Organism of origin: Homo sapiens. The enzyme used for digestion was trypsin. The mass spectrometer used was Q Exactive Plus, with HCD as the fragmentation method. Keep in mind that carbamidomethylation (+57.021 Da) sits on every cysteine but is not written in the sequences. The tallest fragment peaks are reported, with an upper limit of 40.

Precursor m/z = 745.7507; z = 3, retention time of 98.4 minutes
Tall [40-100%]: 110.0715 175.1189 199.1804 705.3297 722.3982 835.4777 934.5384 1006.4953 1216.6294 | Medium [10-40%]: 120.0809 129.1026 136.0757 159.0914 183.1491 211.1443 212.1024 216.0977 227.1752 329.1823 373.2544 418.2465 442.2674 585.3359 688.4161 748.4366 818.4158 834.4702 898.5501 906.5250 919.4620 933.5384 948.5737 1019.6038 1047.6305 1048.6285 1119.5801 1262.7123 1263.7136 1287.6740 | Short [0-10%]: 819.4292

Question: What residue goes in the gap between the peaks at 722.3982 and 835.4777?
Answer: The match is leucine or isoleucine (L/I): gap 113.0795, residue mass 113.0841.

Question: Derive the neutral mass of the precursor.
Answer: It comes to 2234.230 Da, via (m/z − 1.00728) × 3.

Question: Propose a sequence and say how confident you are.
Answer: GIHGPFLIIAPLSTITNWER [0.99]

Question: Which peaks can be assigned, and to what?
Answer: y1 (175.1189), y5 (705.3297), y6 (818.4158), y7 (919.4620), y8 (1006.4953), y9 (1119.5801), y10 (1216.6294), y11 (1287.6740), b7 (722.3982), b8 (835.4777), b8²⁺ (418.2465), b9 (948.5737), b10 (1019.6038), PL-CO internal (183.1491), LI-CO internal (199.1804), PL internal (211.1443), TN internal (216.0977), LI internal (227.1752), ITN internal (329.1823), immonium H (110.0715), immonium F (120.0809), immonium W (159.0914)

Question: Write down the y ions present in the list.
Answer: y1, y5, y6, y7, y8, y9, y10 and y11.

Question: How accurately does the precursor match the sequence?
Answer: Calc. m/z 745.7477, error +4.1 ppm.

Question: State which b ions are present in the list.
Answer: b7, b8, b9 and b10.

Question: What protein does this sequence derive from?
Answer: Chromodomain-helicase-DNA-binding protein 6 (CHD6, Q8TD26), residues 507 to 526.